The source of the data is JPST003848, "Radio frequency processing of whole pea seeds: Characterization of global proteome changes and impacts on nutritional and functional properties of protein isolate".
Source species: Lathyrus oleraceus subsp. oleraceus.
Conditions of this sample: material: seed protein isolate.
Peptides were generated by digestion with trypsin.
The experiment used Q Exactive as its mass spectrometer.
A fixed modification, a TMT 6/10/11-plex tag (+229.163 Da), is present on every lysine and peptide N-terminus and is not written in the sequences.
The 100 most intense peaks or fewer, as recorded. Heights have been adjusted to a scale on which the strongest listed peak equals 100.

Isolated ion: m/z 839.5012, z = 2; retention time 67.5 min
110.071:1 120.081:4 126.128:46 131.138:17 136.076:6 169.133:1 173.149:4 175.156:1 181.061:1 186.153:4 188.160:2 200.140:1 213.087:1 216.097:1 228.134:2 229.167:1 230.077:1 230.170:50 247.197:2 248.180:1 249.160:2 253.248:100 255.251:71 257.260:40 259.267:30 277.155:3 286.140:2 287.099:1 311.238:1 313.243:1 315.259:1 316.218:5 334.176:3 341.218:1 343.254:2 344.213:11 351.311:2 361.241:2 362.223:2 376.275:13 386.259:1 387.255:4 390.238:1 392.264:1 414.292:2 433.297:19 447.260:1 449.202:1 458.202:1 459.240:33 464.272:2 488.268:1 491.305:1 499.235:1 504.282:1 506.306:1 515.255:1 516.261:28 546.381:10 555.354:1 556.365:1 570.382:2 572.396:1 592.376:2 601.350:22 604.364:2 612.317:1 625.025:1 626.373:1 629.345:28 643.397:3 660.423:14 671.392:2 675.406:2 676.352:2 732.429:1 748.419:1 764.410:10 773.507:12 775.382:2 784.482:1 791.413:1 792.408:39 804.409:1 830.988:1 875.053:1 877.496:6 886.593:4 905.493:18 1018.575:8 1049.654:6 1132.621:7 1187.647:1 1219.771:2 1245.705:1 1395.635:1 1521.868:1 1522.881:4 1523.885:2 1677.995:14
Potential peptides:
1) NDGIYIINLGK	0.99
Mods: only the fixed ones
Elemental formula: C71[13C]8H130N16[15N]2O21
Mass error: +0.7 ppm
Bond coverage: 10 of 10
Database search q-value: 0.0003
Measured neutral mass: 1676.988 Da
Residues whose order the peaks leave open: none
Matched peaks: 126.13 -> reporter ion; 131.14 -> reporter ion; 136.08 -> imm Y; 230.17 -> whole tag; 286.14 -> int. DGI; 316.22 -> a1; 334.18 -> int. GIY; 341.22 -> int. IIN; 344.21 -> b1; 376.28 -> y1; 387.26 -> y5 2+; 390.24 -> int. IYI; 433.30 -> y2; 447.26 -> int. GIYI; 449.20 -> int. DGIY; 459.24 -> b2; 488.27 -> a3; 499.24 -> b3-NH3; 504.28 -> int. YIIN; 516.26 -> b3; 546.38 -> y3; 601.35 -> a4; 612.32 -> b4-NH3; 629.35 -> b4; 643.40 -> y4-NH3; 660.42 -> y4; 764.41 -> a5; 773.51 -> y5; 775.38 -> b5-NH3; 792.41 -> b5; 830.99 -> prec-NH3 2+; 877.50 -> a6; 886.59 -> y6; 905.49 -> b6; 1018.58 -> b7; 1049.65 -> y7; 1132.62 -> b8; 1219.77 -> y9; 1245.71 -> b9; 1678.00 -> prec